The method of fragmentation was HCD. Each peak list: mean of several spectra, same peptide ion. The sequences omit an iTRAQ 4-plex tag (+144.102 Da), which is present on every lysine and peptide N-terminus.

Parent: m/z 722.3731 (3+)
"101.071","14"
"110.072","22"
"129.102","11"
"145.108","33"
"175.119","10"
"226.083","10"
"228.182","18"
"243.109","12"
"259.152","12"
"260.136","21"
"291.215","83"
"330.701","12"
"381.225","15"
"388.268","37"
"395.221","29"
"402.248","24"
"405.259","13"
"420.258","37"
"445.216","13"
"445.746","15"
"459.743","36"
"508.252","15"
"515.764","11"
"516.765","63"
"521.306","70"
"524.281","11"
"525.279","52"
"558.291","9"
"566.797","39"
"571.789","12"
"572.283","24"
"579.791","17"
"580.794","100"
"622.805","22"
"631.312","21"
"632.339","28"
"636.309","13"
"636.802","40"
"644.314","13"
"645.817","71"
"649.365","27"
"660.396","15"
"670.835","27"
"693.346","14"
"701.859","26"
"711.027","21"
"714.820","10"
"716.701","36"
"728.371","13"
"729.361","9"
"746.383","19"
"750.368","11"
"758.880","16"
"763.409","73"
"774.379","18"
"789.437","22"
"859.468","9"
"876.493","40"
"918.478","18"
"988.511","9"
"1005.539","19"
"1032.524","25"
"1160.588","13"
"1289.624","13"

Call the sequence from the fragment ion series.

The 3+ precursor at m/z 722.3731 corresponds to a neutral mass of 2164.097 Da.

y ions, from the C-terminus, starting at water plus a proton (19.018):
y1 291.215: +272.197 = K(+144.10)
y2 420.258: +129.043 = E
y3 521.306: +101.048 = T
y4 649.365: +128.059 = Q
y5 763.409: +114.044 = N
y6 876.493: +113.084 = L/I
y7 1005.539: +129.046 = E
What is left from the last y ion to MH+: 1159.57 = residues not identified by this step

The b series goes from the N-terminus, and its starting value is a proton (1.007):
b1 260.136: +259.129 = D with the terminal +144.10
b3 660.396: +400.260 = a mass that would fit K(+144.10) + Q
b4 789.437: +129.041 = E
b5 918.478: +129.041 = E
b6 1032.524: +114.046 = N
b7 1160.588: +128.064 = Q
b8 1289.624: +129.036 = E

That gives D<400.260>EENQELNQTEK; these steps do not settle the rest. I and L are not distinguished.

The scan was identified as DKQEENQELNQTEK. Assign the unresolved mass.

The gap of 400.260 is K[iTRAQ4plex]Q, calculated 400.256.
Its calculated mass is 2164.097 Da, and the precursor gives 2164.097.

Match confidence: confident
Peaks accounted for: 291.215 = y1 | 420.258 = y2 | 521.306 = y3 | 649.365 = y4 | 763.409 = y5 | 876.493 = y6 | 1005.539 = y7 | 260.136 = b1 | 660.396 = b3 | 330.701 = b3 2+ | 789.437 = b4 | 395.221 = b4 2+ | 918.478 = b5 | 459.743 = b5 2+ | 1032.524 = b6 | 516.765 = b6 2+ | 1160.588 = b7 | 580.794 = b7 2+ | 1289.624 = b8 | 701.859 = b9 2+ | 758.880 = b10 2+ | 402.248 = y2-H2O | 632.339 = y4-NH3 | 746.383 = y5-NH3 | 859.468 = y6-NH3 | 988.511 = y7-NH3 | 558.291 = y8-H2O 2+ | 508.252 = b6-NH3 2+ | 571.789 = b7-H2O 2+ | 572.283 = b7-NH3 2+ | 636.309 = b8-H2O 2+ | 636.802 = b8-NH3 2+ | 693.346 = b9-NH3 2+ | 750.368 = b10-NH3 2+ | 716.701 = p-NH3 3+ | 243.109 = int. NQ | 101.071 = imm Q | 145.108 = intact tag